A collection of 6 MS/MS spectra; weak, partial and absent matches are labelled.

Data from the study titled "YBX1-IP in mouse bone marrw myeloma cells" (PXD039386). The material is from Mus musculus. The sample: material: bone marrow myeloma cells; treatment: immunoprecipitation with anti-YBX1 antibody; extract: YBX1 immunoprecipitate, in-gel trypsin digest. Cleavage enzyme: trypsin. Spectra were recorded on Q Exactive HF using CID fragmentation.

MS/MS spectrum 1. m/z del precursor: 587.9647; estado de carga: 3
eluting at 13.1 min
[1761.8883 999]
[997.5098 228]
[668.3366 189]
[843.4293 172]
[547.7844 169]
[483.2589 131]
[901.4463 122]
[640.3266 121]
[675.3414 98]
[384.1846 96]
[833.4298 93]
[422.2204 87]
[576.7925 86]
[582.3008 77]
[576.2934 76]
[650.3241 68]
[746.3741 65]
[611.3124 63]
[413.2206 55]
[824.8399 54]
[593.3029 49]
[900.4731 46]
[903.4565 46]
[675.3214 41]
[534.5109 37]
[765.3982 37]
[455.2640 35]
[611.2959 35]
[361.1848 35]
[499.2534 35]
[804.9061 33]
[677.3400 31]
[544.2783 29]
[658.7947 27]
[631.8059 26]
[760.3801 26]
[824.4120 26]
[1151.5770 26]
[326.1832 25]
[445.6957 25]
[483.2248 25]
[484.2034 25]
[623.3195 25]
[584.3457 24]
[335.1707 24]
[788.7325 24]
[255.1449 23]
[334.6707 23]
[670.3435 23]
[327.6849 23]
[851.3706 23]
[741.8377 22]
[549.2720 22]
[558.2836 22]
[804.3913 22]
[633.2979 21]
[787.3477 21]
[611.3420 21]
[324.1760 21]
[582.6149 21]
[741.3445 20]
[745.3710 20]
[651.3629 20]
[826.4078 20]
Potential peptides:
- PGATGVQGPPGPAGEEGKR [90%]
Modifications: none
Error: -4.7 ppm
Matched intensity: 75%
Bonds covered: 8 of 18
Labelled peaks:
[1761.8883 999] prec
[997.5098 228] y10
[668.3366 189] b8
[843.4293 172] y8
[547.7844 169] y11 2+
[483.2589 131] b6
[901.4463 122] b11-H2O
[640.3266 121] y13 2+
[675.3414 98] y6
[384.1846 96] b5
[833.4298 93] unassigned
[422.2204 87] y8 2+
[576.7925 86] y12 2+ 13C
[582.3008 77] prec-NH3 3+
[576.2934 76] y12 2+
[650.3241 68] b8-H2O
[746.3741 65] y7
[611.3124 63] b7
[413.2206 55] y8-H2O 2+
[824.8399 54] unassigned
[593.3029 49] b7-H2O
[900.4731 46] unassigned
[903.4565 46] unassigned
[675.3214 41] unassigned
[534.5109 37] unassigned
[765.3982 37] b9
[455.2640 35] a6
[611.2959 35] unassigned
[361.1848 35] unassigned
[499.2534 35] y10 2+
[804.9061 33] unassigned
[677.3400 31] unassigned
[544.2783 29] unassigned
[658.7947 27] unassigned
[631.8059 26] y13-NH3 2+
[760.3801 26] y16-NH3 2+
[824.4120 26] y18-NH3 2+
[1151.5770 26] y12
[326.1832 25] unassigned
[445.6957 25] unassigned
[483.2248 25] unassigned
[484.2034 25] internal PAGEE
[623.3195 25] unassigned
[584.3457 24] unassigned
[335.1707 24] unassigned
[788.7325 24] unassigned
[255.1449 23] unassigned
[334.6707 23] unassigned
[670.3435 23] unassigned
[327.6849 23] unassigned
[851.3706 23] unassigned
[741.8377 22] unassigned
[549.2720 22] unassigned
[558.2836 22] unassigned
[804.3913 22] unassigned
[633.2979 21] unassigned
[787.3477 21] unassigned
[611.3420 21] unassigned
[324.1760 21] unassigned
[582.6149 21] unassigned
[741.3445 20] unassigned
[745.3710 20] unassigned
[651.3629 20] unassigned
[826.4078 20] y8-NH3

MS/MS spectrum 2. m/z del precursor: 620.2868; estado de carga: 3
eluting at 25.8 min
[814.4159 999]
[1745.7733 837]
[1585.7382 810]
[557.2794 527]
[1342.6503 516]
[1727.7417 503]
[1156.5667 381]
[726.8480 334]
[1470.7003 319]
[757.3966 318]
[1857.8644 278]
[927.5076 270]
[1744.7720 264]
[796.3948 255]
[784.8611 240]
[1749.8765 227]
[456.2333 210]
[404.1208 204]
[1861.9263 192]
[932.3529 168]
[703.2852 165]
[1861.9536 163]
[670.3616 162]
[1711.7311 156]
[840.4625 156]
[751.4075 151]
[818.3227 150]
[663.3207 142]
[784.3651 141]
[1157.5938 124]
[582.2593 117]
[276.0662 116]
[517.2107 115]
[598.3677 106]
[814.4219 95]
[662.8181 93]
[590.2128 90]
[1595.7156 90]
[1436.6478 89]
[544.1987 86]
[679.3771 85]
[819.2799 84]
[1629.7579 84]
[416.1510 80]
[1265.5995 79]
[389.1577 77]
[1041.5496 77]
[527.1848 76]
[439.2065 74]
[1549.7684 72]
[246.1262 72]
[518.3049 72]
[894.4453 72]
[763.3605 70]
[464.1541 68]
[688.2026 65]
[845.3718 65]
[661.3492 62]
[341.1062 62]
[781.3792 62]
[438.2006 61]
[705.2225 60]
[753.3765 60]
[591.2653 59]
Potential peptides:
- IC[+57.0215]DQWDNLGSLTH[+57.0215]SR [70%]
Labelled peaks:
[814.4159 999] y7
[1745.7733 837] y14
[1585.7382 810] y13
[557.2794 527] y4
[1342.6503 516] y11
[1727.7417 503] y14-H2O
[1156.5667 381] y10
[726.8480 334] y12-H2O 2+
[1470.7003 319] y12
[757.3966 318] y6
[1857.8644 278] unassigned
[927.5076 270] y8
[1744.7720 264] unassigned
[796.3948 255] y7-H2O
[784.8611 240] y13-NH3 2+
[1749.8765 227] unassigned
[456.2333 210] y3
[404.1208 204] internal C[+57.0215]DQ
[1861.9263 192] unassigned
[932.3529 168] b7
[703.2852 165] b5
[1861.9536 163] unassigned
[670.3616 162] y5
[1711.7311 156] unassigned
[840.4625 156] unassigned
[751.4075 151] unassigned
[818.3227 150] b6
[663.3207 142] y11-NH3 2+
[784.3651 141] y13-H2O 2+
[1157.5938 124] unassigned
[582.2593 117] unassigned
[276.0662 116] internal C[+57.0215]D
[517.2107 115] b4
[598.3677 106] unassigned
[814.4219 95] unassigned
[662.8181 93] y11-H2O 2+
[590.2128 90] unassigned
[1595.7156 90] unassigned
[1436.6478 89] unassigned
[544.1987 86] unassigned
[679.3771 85] unassigned
[819.2799 84] unassigned
[1629.7579 84] unassigned
[416.1510 80] unassigned
[1265.5995 79] unassigned
[389.1577 77] unassigned
[1041.5496 77] y9
[527.1848 76] unassigned
[439.2065 74] y3-NH3
[1549.7684 72] unassigned
[246.1262 72] a2
[518.3049 72] unassigned
[894.4453 72] unassigned
[763.3605 70] unassigned
[464.1541 68] unassigned
[688.2026 65] unassigned
[845.3718 65] unassigned
[661.3492 62] unassigned
[341.1062 62] unassigned
[781.3792 62] unassigned
[438.2006 61] unassigned
[705.2225 60] unassigned
[753.3765 60] unassigned
[591.2653 59] unassigned

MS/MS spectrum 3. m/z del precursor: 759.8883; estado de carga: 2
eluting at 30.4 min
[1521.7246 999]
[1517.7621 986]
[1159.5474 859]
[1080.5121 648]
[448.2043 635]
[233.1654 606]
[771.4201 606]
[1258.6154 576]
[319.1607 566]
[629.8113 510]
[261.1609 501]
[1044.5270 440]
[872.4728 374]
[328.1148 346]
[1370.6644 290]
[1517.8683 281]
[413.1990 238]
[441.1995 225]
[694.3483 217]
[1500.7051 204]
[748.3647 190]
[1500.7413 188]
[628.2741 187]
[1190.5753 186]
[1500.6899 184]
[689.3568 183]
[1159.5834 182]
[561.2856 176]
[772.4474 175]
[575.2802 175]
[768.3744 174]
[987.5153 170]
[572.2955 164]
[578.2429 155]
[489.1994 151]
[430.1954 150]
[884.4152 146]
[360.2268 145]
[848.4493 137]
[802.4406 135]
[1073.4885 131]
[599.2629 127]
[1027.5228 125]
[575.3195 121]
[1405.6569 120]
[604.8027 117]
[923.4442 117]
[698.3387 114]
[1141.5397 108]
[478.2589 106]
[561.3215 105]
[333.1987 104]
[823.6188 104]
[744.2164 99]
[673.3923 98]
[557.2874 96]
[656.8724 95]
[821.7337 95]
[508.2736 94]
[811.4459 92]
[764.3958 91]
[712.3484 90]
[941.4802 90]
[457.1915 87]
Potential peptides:
- FIVDGDTPLIEN[+0.9840]GK [95%]
Modifications: deamidation on N12
Error: +0.5 ppm
Matched intensity: 41%
Bonds covered: 9 of 13
Labelled peaks:
[1521.7246 999] unassigned
[1517.7621 986] unassigned
[1159.5474 859] y11
[1080.5121 648] unassigned
[448.2043 635] y4
[233.1654 606] a2
[771.4201 606] y7
[1258.6154 576] y12
[319.1607 566] y3
[629.8113 510] y12 2+
[261.1609 501] b2
[1044.5270 440] y10
[872.4728 374] y8
[328.1148 346] unassigned
[1370.6644 290] unassigned
[1517.8683 281] unassigned
[413.1990 238] unassigned
[441.1995 225] unassigned
[694.3483 217] unassigned
[1500.7051 204] unassigned
[748.3647 190] b7
[1500.7413 188] unassigned
[628.2741 187] unassigned
[1190.5753 186] unassigned
[1500.6899 184] unassigned
[689.3568 183] unassigned
[1159.5834 182] unassigned
[561.2856 176] y5
[772.4474 175] unassigned
[575.2802 175] unassigned
[768.3744 174] unassigned
[987.5153 170] y9
[572.2955 164] unassigned
[578.2429 155] unassigned
[489.1994 151] unassigned
[430.1954 150] y4-H2O
[884.4152 146] unassigned
[360.2268 145] b3
[848.4493 137] unassigned
[802.4406 135] unassigned
[1073.4885 131] unassigned
[599.2629 127] unassigned
[1027.5228 125] unassigned
[575.3195 121] unassigned
[1405.6569 120] unassigned
[604.8027 117] unassigned
[923.4442 117] unassigned
[698.3387 114] unassigned
[1141.5397 108] y11-H2O
[478.2589 106] unassigned
[561.3215 105] unassigned
[333.1987 104] unassigned
[823.6188 104] unassigned
[744.2164 99] unassigned
[673.3923 98] unassigned
[557.2874 96] unassigned
[656.8724 95] unassigned
[821.7337 95] unassigned
[508.2736 94] unassigned
[811.4459 92] unassigned
[764.3958 91] unassigned
[712.3484 90] unassigned
[941.4802 90] unassigned
[457.1915 87] unassigned

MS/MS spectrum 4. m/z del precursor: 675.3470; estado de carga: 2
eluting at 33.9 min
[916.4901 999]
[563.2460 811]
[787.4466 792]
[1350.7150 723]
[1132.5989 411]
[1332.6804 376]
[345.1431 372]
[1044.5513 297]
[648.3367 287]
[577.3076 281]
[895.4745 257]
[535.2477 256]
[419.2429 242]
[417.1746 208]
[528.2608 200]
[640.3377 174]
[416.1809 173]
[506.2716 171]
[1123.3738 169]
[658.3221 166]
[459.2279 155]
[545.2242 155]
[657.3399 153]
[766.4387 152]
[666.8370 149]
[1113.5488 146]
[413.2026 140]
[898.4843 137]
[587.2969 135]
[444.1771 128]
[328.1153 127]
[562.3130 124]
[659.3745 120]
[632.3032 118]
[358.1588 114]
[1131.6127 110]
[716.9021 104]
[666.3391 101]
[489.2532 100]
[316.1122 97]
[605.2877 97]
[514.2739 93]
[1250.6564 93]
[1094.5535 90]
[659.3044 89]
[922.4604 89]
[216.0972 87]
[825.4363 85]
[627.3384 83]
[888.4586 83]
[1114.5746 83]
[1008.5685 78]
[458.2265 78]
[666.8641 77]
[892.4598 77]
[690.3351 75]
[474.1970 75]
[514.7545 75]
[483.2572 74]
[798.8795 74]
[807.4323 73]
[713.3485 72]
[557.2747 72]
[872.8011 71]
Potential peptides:
- FASQEIPASPFR [99%]
Modifications: none
Error: +1.4 ppm
Matched intensity: 47%
Bonds covered: 6 of 11
Labelled peaks:
[916.4901 999] y8
[563.2460 811] b5
[787.4466 792] y7
[1350.7150 723] unassigned
[1132.5989 411] unassigned
[1332.6804 376] unassigned
[345.1431 372] internal SQE
[1044.5513 297] y9
[648.3367 287] unassigned
[577.3076 281] y5
[895.4745 257] unassigned
[535.2477 256] a5
[419.2429 242] y3
[417.1746 208] b4-NH3
[528.2608 200] unassigned
[640.3377 174] unassigned
[416.1809 173] internal ASQE
[506.2716 171] y4
[1123.3738 169] unassigned
[658.3221 166] b6-H2O
[459.2279 155] unassigned
[545.2242 155] unassigned
[657.3399 153] y6-NH3
[766.4387 152] unassigned
[666.8370 149] prec-NH3 2+
[1113.5488 146] unassigned
[413.2026 140] unassigned
[898.4843 137] y8-H2O
[587.2969 135] unassigned
[444.1771 128] unassigned
[328.1153 127] unassigned
[562.3130 124] unassigned
[659.3745 120] unassigned
[632.3032 118] unassigned
[358.1588 114] unassigned
[1131.6127 110] unassigned
[716.9021 104] unassigned
[666.3391 101] prec-H2O 2+
[489.2532 100] unassigned
[316.1122 97] unassigned
[605.2877 97] unassigned
[514.2739 93] unassigned
[1250.6564 93] unassigned
[1094.5535 90] unassigned
[659.3044 89] b6-NH3
[922.4604 89] unassigned
[216.0972 87] internal SQ
[825.4363 85] unassigned
[627.3384 83] unassigned
[888.4586 83] unassigned
[1114.5746 83] unassigned
[1008.5685 78] unassigned
[458.2265 78] internal SQEI
[666.8641 77] unassigned
[892.4598 77] unassigned
[690.3351 75] unassigned
[474.1970 75] unassigned
[514.7545 75] unassigned
[483.2572 74] unassigned
[798.8795 74] unassigned
[807.4323 73] unassigned
[713.3485 72] unassigned
[557.2747 72] unassigned
[872.8011 71] unassigned

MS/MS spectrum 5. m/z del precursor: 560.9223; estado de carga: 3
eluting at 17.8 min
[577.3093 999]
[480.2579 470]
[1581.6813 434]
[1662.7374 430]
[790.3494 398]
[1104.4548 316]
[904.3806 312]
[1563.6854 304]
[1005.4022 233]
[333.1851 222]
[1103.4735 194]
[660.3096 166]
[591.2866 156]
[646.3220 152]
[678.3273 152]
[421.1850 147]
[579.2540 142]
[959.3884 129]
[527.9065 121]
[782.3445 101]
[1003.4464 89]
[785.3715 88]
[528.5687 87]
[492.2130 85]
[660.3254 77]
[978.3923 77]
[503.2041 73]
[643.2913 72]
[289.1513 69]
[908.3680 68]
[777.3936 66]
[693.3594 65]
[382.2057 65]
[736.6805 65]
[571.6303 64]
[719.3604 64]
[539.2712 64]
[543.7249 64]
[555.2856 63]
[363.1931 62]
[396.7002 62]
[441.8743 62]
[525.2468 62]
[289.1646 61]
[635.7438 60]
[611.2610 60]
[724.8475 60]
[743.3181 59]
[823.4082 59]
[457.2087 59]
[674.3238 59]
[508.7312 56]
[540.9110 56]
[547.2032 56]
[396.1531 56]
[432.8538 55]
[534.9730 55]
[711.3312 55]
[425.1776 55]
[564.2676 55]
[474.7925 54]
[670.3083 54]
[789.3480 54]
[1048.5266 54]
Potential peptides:
- VPGHEASVDDN[-17.0265]PFGTR [75%]
Labelled peaks:
[577.3093 999] y5
[480.2579 470] y4
[1581.6813 434] y15
[1662.7374 430] unassigned
[790.3494 398] unassigned
[1104.4548 316] b11
[904.3806 312] y8
[1563.6854 304] y15-H2O
[1005.4022 233] unassigned
[333.1851 222] y3
[1103.4735 194] unassigned
[660.3096 166] b7-H2O
[591.2866 156] b6
[646.3220 152] unassigned
[678.3273 152] b7
[421.1850 147] internal PGHE
[579.2540 142] internal PGHEAS
[959.3884 129] unassigned
[527.9065 121] unassigned
[782.3445 101] y15-H2O 2+
[1003.4464 89] y9
[785.3715 88] unassigned
[528.5687 87] unassigned
[492.2130 85] unassigned
[660.3254 77] unassigned
[978.3923 77] unassigned
[503.2041 73] unassigned
[643.2913 72] unassigned
[289.1513 69] unassigned
[908.3680 68] unassigned
[777.3936 66] b8
[693.3594 65] unassigned
[382.2057 65] unassigned
[736.6805 65] unassigned
[571.6303 64] unassigned
[719.3604 64] unassigned
[539.2712 64] unassigned
[543.7249 64] b11-H2O 2+
[555.2856 63] unassigned
[363.1931 62] unassigned
[396.7002 62] unassigned
[441.8743 62] unassigned
[525.2468 62] unassigned
[289.1646 61] unassigned
[635.7438 60] unassigned
[611.2610 60] unassigned
[724.8475 60] unassigned
[743.3181 59] unassigned
[823.4082 59] unassigned
[457.2087 59] unassigned
[674.3238 59] y6
[508.7312 56] unassigned
[540.9110 56] unassigned
[547.2032 56] unassigned
[396.1531 56] unassigned
[432.8538 55] unassigned
[534.9730 55] unassigned
[711.3312 55] unassigned
[425.1776 55] internal HEAS
[564.2676 55] unassigned
[474.7925 54] unassigned
[670.3083 54] unassigned
[789.3480 54] y7
[1048.5266 54] unassigned

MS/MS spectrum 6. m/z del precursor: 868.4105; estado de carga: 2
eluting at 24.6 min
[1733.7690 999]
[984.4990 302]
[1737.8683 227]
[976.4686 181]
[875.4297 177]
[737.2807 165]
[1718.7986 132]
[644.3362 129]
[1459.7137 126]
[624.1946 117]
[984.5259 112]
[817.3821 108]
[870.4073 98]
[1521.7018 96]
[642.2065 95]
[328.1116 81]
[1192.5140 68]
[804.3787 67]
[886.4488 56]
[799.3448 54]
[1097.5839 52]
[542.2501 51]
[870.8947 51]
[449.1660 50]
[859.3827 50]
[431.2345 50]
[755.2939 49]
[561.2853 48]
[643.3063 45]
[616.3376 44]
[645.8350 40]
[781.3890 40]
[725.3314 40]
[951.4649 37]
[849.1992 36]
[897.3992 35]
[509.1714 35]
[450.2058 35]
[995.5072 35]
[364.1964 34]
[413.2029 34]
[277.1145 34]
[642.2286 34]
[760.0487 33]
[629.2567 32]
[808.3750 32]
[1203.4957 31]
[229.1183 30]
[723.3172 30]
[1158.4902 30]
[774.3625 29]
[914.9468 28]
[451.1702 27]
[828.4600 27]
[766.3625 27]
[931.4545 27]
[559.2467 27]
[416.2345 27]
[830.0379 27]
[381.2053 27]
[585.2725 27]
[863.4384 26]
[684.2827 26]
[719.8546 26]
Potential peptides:
- EFD[+57.0215]PTITDGSLSGPSR [25%]
- [+57.0215]-EFDPTITDGSLSGPSR [15%]
The doubt is over which residue is modified.
Labelled peaks (first sequence):
[1733.7690 999] unassigned
[984.4990 302] unassigned
[1737.8683 227] unassigned
[976.4686 181] y10
[875.4297 177] y9
[737.2807 165] unassigned
[1718.7986 132] unassigned
[644.3362 129] y13 2+
[1459.7137 126] y14
[624.1946 117] unassigned
[984.5259 112] unassigned
[817.3821 108] unassigned
[870.4073 98] unassigned
[1521.7018 96] unassigned
[642.2065 95] unassigned
[328.1116 81] unassigned
[1192.5140 68] unassigned
[804.3787 67] unassigned
[886.4488 56] unassigned
[799.3448 54] unassigned
[1097.5839 52] unassigned
[542.2501 51] unassigned
[870.8947 51] unassigned
[449.1660 50] b3
[859.3827 50] unassigned
[431.2345 50] unassigned
[755.2939 49] unassigned
[561.2853 48] unassigned
[643.3063 45] unassigned
[616.3376 44] y6
[645.8350 40] unassigned
[781.3890 40] unassigned
[725.3314 40] unassigned
[951.4649 37] unassigned
[849.1992 36] unassigned
[897.3992 35] unassigned
[509.1714 35] unassigned
[450.2058 35] unassigned
[995.5072 35] unassigned
[364.1964 34] unassigned
[413.2029 34] unassigned
[277.1145 34] b2
[642.2286 34] unassigned
[760.0487 33] unassigned
[629.2567 32] b5-H2O
[808.3750 32] unassigned
[1203.4957 31] unassigned
[229.1183 30] unassigned
[723.3172 30] unassigned
[1158.4902 30] unassigned
[774.3625 29] unassigned
[914.9468 28] unassigned
[451.1702 27] unassigned
[828.4600 27] unassigned
[766.3625 27] unassigned
[931.4545 27] unassigned
[559.2467 27] unassigned
[416.2345 27] unassigned
[830.0379 27] unassigned
[381.2053 27] unassigned
[585.2725 27] unassigned
[863.4384 26] unassigned
[684.2827 26] unassigned
[719.8546 26] unassigned